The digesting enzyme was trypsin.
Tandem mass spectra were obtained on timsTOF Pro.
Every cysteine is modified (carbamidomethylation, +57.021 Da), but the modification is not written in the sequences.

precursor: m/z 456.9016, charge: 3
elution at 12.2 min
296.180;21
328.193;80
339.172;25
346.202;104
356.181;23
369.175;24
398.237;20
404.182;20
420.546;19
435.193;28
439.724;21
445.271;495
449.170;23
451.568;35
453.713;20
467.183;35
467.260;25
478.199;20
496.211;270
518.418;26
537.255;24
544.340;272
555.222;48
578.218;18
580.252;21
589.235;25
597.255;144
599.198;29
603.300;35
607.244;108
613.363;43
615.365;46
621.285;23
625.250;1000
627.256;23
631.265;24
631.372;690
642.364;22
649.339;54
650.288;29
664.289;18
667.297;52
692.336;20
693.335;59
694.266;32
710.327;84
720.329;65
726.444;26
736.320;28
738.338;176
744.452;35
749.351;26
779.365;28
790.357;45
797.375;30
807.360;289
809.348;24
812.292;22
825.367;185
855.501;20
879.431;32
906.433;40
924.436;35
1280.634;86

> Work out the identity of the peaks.
y3 +QAK: 346.202
y4 +V: 445.271
y5 +V: 544.340
y6 +S: 631.372
y7 +L: 744.452
y12++: 649.339
b5: 496.211
b6 +E: 625.250
b7 +L: 738.338
b8 +S: 825.367
b9 +V: 924.436
y3-H2O: 328.193
y6-H2O: 613.363
y7-H2O: 726.444
y8-H2O: 855.501
y12-NH3: 1280.634
b5-H2O: 478.199
b6-H2O: 607.244
b7-H2O: 720.329
b8-H2O: 807.360
b8-H2O++: 404.182
b9-H2O: 906.433
b9-H2O++: 453.713
b12-NH3++: 603.300
a6: 597.255
a8: 797.375
int VVQA: 398.237
int HAEE: 467.183

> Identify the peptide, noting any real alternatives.
ASHAEELSVVQAK (99%)